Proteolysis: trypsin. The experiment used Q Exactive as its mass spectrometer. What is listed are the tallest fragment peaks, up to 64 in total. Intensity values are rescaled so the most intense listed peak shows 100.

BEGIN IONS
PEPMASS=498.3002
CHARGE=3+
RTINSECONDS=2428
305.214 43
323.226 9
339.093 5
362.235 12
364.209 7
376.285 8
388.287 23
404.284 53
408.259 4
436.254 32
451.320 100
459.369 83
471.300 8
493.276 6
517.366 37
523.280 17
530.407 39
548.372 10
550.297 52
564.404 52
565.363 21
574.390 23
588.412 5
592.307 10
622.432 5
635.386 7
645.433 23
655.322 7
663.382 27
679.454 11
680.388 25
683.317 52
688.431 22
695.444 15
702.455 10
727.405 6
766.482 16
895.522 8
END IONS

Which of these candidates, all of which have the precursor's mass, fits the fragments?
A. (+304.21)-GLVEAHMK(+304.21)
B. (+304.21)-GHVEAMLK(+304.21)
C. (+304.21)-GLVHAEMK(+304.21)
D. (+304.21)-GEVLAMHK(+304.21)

B

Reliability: 99%
Marked peaks: 451.32 y1, 564.40 y2, 305.21 whole tag, 766.48 y4, 695.44 y3, 362.24 b1, 471.30 a2, 895.52 y5, 364.21 b4++, 727.41 b4